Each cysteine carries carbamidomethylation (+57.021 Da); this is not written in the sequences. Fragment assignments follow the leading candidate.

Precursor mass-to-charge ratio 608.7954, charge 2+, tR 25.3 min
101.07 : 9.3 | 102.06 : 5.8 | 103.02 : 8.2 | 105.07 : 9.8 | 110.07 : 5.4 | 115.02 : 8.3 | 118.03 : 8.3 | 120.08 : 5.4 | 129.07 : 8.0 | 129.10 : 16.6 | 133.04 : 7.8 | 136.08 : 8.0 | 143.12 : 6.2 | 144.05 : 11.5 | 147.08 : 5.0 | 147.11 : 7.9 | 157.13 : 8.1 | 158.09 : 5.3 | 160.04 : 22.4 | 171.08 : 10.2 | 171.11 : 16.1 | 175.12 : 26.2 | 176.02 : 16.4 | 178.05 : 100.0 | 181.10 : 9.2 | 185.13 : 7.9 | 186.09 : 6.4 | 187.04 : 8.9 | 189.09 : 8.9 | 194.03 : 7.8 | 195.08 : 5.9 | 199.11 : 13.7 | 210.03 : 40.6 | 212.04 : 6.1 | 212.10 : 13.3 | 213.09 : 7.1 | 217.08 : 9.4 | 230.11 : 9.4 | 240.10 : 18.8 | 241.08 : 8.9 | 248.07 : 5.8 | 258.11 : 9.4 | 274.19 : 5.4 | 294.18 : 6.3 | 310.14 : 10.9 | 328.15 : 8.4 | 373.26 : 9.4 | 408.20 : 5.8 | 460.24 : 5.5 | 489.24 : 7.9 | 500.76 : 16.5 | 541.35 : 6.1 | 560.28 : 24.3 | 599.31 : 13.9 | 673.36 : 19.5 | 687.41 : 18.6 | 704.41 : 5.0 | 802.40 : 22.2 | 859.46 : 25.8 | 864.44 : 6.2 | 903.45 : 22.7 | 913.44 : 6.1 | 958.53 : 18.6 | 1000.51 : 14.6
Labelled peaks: 175.12 y1; 489.24 y4; 560.28 y5; 673.36 y6; 802.40 y7; 903.45 y8; 1000.51 y9; 500.76 y9++; 217.08 b2; 158.09 y1-NH3; 189.09 a2; 310.14 int(PTE-H2O); 328.15 int(PTE); 102.06 imm E
Interpretation: TDPTEIANAER, 99%
Mods: none
Mass error: +2.5 ppm
Backbone bonds with an ion: 7 of 10
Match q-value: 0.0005
Measured neutral mass: 1215.576 Da
Apparently also in the isolation window: QEVGDTNVVVR/2 at m/z 608.32, with 258.11 b2; 274.19 y2; 373.26 y3; 687.41 y6; 859.46 y8; 958.53 y9

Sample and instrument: The sample was taken from Macrostomum lignano. Conditions of this sample: strain: DV1; material: adhesive footprints. Digestion of the proteins employed trypsin. MS instrument: Q Exactive | fragmentation: HCD.